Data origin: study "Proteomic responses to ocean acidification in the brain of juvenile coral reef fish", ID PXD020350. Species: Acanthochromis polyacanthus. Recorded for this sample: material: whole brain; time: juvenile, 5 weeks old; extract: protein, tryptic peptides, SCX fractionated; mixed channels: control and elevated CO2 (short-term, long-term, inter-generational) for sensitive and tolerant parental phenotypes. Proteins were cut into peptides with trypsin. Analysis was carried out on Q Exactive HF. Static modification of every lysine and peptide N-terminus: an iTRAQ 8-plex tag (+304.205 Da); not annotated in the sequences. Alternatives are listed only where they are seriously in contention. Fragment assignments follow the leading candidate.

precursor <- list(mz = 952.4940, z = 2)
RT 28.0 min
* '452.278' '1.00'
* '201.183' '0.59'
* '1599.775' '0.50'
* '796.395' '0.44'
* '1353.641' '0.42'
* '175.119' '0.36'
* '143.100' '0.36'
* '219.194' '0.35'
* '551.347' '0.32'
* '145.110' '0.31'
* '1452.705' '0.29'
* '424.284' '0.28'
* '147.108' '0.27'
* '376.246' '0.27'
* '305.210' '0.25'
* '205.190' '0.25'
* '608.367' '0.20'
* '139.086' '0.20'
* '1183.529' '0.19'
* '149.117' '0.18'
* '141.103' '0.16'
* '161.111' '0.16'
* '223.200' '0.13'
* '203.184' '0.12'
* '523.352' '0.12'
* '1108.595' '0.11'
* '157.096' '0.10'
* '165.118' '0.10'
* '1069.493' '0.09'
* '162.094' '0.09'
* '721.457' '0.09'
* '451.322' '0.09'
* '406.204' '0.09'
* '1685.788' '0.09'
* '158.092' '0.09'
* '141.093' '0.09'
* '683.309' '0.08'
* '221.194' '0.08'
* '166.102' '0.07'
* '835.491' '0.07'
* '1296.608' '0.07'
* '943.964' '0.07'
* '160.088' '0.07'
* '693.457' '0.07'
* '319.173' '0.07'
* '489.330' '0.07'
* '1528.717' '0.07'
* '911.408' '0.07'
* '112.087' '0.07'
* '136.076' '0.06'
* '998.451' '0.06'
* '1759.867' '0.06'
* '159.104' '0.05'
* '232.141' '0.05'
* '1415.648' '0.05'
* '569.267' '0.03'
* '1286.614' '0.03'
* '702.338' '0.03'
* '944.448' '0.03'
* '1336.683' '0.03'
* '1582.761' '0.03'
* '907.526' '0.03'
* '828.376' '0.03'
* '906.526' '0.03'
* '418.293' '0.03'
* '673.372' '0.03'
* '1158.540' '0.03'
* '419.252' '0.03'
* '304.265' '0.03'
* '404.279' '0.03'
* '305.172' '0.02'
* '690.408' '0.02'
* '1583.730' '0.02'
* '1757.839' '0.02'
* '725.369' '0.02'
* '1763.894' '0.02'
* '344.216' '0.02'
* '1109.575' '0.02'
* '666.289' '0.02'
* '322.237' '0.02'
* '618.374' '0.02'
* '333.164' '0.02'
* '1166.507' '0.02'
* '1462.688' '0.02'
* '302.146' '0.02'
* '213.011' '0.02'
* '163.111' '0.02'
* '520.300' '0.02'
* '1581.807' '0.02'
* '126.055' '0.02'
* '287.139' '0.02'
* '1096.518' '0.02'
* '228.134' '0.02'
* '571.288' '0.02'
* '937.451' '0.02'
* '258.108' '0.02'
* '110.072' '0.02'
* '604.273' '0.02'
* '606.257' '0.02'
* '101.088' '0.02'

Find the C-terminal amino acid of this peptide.
R = arginine.

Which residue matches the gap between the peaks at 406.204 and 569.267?
The interval measures 163.063 and matches tyrosine (Y), residue mass 163.063.

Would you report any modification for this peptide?
No, none.

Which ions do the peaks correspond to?
175.119 y1; 232.141 y2; 319.173 y3; 406.204 y4; 569.267 y5; 683.309 y6; 796.395 y7; 911.408 y8; 998.451 y9; 1069.493 y10; 1183.529 y11; 1296.608 y12; 1353.641 y13; 1452.705 y14; 452.278 b1; 551.347 b2; 608.367 b3; 721.457 b4; 835.491 b5; 906.526 b6; 1108.595 b8; 158.092 y1-NH3; 302.146 y3-NH3; 666.289 y6-NH3; 1166.507 y11-NH3; 424.284 a1; 523.352 a2; 693.457 a4; 943.964 precursor-NH3++; 157.096 int(VG); 228.134 int(IN); 112.087 R-NH3 immonium; 136.076 Y immonium; 305.210 whole tag; 907.526 b6 isotope

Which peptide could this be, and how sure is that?
FVGINASDINYSSGR
Estimated probability: 99%

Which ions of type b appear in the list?
b1, b2, b3, b4, b5, b6 and b8.

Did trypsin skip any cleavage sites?
No missed cleavages.

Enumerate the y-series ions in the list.
y1, y2, y3, y4, y5, y6, y7, y8, y9, y10, y11, y12, y13 and y14.

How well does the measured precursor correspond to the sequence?
Expected m/z 952.4944; deviation -0.4 ppm.